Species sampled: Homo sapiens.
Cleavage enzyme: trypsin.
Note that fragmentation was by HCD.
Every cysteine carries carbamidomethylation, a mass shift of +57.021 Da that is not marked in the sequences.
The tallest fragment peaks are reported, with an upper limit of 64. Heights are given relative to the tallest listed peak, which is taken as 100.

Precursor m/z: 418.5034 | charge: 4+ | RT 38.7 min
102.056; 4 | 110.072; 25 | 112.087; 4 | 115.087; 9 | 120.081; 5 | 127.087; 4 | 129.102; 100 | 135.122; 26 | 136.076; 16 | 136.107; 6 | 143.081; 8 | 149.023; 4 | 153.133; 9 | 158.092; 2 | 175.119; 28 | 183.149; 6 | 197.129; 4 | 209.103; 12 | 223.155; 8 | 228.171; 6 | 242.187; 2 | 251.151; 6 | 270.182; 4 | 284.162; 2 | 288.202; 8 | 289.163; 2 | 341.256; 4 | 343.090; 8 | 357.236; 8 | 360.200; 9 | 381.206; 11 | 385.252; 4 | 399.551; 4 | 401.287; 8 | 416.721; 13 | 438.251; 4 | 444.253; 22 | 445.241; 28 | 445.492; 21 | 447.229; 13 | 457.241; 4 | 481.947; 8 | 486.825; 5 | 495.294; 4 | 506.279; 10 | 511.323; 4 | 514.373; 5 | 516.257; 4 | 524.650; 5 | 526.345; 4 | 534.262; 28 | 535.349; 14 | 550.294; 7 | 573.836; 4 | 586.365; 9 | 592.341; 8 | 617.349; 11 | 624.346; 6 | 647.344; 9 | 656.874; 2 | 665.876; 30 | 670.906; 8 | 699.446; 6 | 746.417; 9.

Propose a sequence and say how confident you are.
VKLPSGSKKVISSANR
ID confidence: 99%
Also possible: none found

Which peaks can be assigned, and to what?
112.09 R-NH3 immonium
158.09 y1-NH3
175.12 y1
228.17 b2
289.16 y2
341.26 b3
360.20 y3
444.25 y13(3+)
447.23 y4
457.24 int. PSGSK
481.95 y14(3+)
516.26 y5-H2O
524.65 y15(3+)
534.26 y5
573.84 y11(2+)
617.35 y12(2+)
647.34 y6
656.87 y13-H2O(2+)
665.88 y13(2+)
746.42 y7